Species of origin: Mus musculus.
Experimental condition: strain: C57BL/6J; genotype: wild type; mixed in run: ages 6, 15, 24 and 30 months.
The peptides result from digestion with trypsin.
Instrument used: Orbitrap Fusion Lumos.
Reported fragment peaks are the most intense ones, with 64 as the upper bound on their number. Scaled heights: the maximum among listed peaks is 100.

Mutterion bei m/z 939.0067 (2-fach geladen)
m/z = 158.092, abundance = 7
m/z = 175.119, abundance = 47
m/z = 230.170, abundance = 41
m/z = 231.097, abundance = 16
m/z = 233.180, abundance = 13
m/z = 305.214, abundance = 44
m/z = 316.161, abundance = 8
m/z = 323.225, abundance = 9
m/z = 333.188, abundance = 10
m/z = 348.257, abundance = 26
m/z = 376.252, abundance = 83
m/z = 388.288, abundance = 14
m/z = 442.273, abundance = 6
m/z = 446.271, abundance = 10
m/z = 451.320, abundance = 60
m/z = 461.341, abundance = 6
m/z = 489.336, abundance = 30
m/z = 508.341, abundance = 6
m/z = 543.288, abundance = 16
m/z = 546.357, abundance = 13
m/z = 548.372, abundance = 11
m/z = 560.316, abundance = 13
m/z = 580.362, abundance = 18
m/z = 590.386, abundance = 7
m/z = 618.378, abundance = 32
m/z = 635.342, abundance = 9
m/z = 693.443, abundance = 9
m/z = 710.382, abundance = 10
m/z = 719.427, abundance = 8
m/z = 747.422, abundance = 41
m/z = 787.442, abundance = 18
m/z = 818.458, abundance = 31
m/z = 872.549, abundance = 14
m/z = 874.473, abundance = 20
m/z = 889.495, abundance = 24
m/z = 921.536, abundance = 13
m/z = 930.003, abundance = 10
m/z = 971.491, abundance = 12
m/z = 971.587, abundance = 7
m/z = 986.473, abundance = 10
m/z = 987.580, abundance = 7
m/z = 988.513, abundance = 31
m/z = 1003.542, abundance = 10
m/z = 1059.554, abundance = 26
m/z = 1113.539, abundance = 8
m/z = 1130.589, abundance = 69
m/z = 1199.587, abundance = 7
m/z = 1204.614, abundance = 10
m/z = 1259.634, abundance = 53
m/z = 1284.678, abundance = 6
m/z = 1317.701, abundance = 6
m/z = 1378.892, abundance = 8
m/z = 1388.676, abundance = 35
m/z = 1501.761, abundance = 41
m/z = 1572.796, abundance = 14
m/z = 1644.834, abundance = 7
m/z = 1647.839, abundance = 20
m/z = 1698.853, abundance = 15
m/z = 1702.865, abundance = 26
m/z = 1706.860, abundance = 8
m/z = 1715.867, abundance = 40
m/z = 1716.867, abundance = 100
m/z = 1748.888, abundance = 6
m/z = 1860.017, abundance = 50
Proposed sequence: (tmtpro)-ALEEAANSGGLNLSAR
Conf.: confident
Formula: C72[13C]7H134N22[15N]2O28; Precursor error: +0.7 ppm; Matched intensity: 57%; Backbone bonds with an ion: 13 of 15; From protein: Leucine-rich repeat and calponin homology domain-containing protein 1 (Lrch1, P62046); Residues: 56-71; Species: Mus musculus; Precursor neutral mass: 1875.999 Da; Residues the ladder does not order: S14-A15
Peaks accounted for:
m/z = 158.092, abundance = 7, ann = y1-NH3
m/z = 175.119, abundance = 47, ann = y1
m/z = 230.170, abundance = 41, ann = ?
m/z = 231.097, abundance = 16, ann = ?
m/z = 233.180, abundance = 13, ann = ?
m/z = 305.214, abundance = 44, ann = tag ion
m/z = 316.161, abundance = 8, ann = y3-NH3
m/z = 323.225, abundance = 9, ann = ?
m/z = 333.188, abundance = 10, ann = y3
m/z = 348.257, abundance = 26, ann = a1
m/z = 376.252, abundance = 83, ann = b1
m/z = 388.288, abundance = 14, ann = ?
m/z = 442.273, abundance = 6, ann = ?
m/z = 446.271, abundance = 10, ann = y4
m/z = 451.320, abundance = 60, ann = ?
m/z = 461.341, abundance = 6, ann = a2
m/z = 489.336, abundance = 30, ann = b2
m/z = 508.341, abundance = 6, ann = ?
m/z = 543.288, abundance = 16, ann = y5-NH3
m/z = 546.357, abundance = 13, ann = ?
m/z = 548.372, abundance = 11, ann = ?
m/z = 560.316, abundance = 13, ann = y5
m/z = 580.362, abundance = 18, ann = ?
m/z = 590.386, abundance = 7, ann = a3
m/z = 618.378, abundance = 32, ann = b3
m/z = 635.342, abundance = 9, ann = ?
m/z = 693.443, abundance = 9, ann = ?
m/z = 710.382, abundance = 10, ann = ?
m/z = 719.427, abundance = 8, ann = a4
m/z = 747.422, abundance = 41, ann = b4
m/z = 787.442, abundance = 18, ann = y8
m/z = 818.458, abundance = 31, ann = b5
m/z = 872.549, abundance = 14, ann = ?
m/z = 874.473, abundance = 20, ann = y9
m/z = 889.495, abundance = 24, ann = b6
m/z = 921.536, abundance = 13, ann = ?
m/z = 930.003, abundance = 10, ann = p-H2O^2
m/z = 971.491, abundance = 12, ann = y10-NH3
m/z = 971.587, abundance = 7, ann = ?
m/z = 986.473, abundance = 10, ann = ?
m/z = 987.580, abundance = 7, ann = ?
m/z = 988.513, abundance = 31, ann = y10
m/z = 1003.542, abundance = 10, ann = b7
m/z = 1059.554, abundance = 26, ann = y11
m/z = 1113.539, abundance = 8, ann = ?
m/z = 1130.589, abundance = 69, ann = y12
m/z = 1199.587, abundance = 7, ann = ?
m/z = 1204.614, abundance = 10, ann = b10
m/z = 1259.634, abundance = 53, ann = y13
m/z = 1284.678, abundance = 6, ann = ?
m/z = 1317.701, abundance = 6, ann = b11
m/z = 1378.892, abundance = 8, ann = ?
m/z = 1388.676, abundance = 35, ann = y14
m/z = 1501.761, abundance = 41, ann = y15
m/z = 1572.796, abundance = 14, ann = ?
m/z = 1644.834, abundance = 7, ann = ?
m/z = 1647.839, abundance = 20, ann = ?
m/z = 1698.853, abundance = 15, ann = ?
m/z = 1702.865, abundance = 26, ann = ?
m/z = 1706.860, abundance = 8, ann = ?
m/z = 1715.867, abundance = 40, ann = ?
m/z = 1716.867, abundance = 100, ann = ?
m/z = 1748.888, abundance = 6, ann = ?
m/z = 1860.017, abundance = 50, ann = ?